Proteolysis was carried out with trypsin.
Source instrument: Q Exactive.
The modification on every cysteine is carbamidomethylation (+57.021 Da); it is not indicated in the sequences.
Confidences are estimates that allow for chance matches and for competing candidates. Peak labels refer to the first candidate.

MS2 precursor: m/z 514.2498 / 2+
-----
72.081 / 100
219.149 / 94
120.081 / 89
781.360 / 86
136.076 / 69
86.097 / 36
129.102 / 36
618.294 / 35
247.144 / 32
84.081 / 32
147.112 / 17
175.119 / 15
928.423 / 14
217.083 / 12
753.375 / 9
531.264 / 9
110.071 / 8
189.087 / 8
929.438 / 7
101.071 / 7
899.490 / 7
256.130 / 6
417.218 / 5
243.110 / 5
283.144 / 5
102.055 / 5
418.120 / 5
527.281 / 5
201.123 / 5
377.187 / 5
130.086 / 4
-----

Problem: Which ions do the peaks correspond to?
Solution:
* 175.119 = y1+
* 417.218 = y4+
* 531.264 = y5+
* 618.294 = y6+
* 781.360 = y7+
* 928.423 = y8+
* 247.144 = b2+
* 219.149 = a2+
* 243.110 = internal NGA
* 72.081 = imm V
* 120.081 = imm F
* 136.076 = imm Y

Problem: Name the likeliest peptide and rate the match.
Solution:
1) VFYSNNGAR (99%)

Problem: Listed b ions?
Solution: b2.

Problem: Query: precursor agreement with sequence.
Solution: We calculate m/z 514.2514, so the error is -3.2 ppm.

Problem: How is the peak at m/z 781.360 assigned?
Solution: The signal at m/z 781.360 is annotated y7+: the last 7 residues (YSNNGAR), charge 1+.

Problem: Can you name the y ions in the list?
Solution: y1, y4, y5, y6, y7 and y8.